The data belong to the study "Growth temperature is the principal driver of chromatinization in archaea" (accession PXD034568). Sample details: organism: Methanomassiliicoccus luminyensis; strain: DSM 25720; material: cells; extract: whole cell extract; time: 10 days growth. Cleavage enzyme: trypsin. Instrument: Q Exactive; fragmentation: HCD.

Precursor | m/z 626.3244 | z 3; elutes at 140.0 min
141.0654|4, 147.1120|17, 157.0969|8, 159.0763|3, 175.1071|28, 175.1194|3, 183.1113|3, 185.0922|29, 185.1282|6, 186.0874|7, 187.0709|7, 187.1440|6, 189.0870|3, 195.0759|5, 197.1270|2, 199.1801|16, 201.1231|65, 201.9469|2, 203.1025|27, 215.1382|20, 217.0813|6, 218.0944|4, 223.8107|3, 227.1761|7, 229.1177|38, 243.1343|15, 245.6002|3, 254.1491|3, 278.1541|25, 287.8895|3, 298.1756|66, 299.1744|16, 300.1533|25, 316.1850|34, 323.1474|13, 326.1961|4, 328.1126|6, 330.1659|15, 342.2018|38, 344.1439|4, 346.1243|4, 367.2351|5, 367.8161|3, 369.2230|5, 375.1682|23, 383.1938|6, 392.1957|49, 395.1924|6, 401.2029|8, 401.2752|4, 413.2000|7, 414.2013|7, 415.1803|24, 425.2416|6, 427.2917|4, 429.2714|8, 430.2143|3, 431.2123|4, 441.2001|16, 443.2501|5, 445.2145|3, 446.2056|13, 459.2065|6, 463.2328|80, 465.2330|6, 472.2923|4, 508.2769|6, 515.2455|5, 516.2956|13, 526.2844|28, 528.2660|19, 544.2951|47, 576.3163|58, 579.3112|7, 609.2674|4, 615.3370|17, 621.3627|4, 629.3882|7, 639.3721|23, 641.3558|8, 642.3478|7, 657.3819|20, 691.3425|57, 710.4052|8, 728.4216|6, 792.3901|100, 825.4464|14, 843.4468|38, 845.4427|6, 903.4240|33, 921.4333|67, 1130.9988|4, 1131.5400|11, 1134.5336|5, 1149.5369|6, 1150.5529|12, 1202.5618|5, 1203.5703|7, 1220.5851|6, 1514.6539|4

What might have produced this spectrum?
TTLLDIADIETDIANMK, 99%

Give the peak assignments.
y1 (147.1120); int AD-CO (159.0763); a2 (175.1071); b2-H2O (185.0922); int IA (185.1282); int AN (186.0874); int AD (187.0709); int TL-CO (187.1440); int TD-CO (189.0870); int TL-H2O (197.1270); int LL-CO (199.1801); int LD-CO (201.1231); b2 (203.1025); int TL (215.1382); int TD (217.0813); int LL (227.1761); int LD (229.1177); int IE (243.1343); y2 (278.1541); b3-H2O (298.1756); int DIA (300.1533); b3 (316.1850); int ETD-H2O (328.1126); int TDI (330.1659); int LLD (342.2018); int ETD (346.1243); y3-NH3 (375.1682); y3 (392.1957); int TDIA (401.2029); a4 (401.2752); int DIAD (415.1803); b4 (429.2714); int IANM (430.2143); int TLLD (443.2501); y4-NH3 (446.2056); int DIET (459.2065); y4 (463.2328); b5-H2O (526.2844); b5 (544.2951); y5 (576.3163); a6 (629.3882); b6-H2O (639.3721); b6 (657.3819); y6 (691.3425); b7-H2O (710.4052); b7 (728.4216); y7 (792.3901); b8-H2O (825.4464); b8 (843.4468); y8-H2O (903.4240); y8 (921.4333); y10-H2O (1131.5400); y10 (1149.5369); y11-H2O (1202.5618); y11-NH3 (1203.5703); y11 (1220.5851)

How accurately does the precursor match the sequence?
The theoretical value, m/z 626.3239, yields a relative error of +0.8 ppm.

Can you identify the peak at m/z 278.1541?
At m/z 278.1541 the ion is y2, which denotes the last 2 residues (MK), charge 1+.

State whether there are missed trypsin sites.
No site was missed.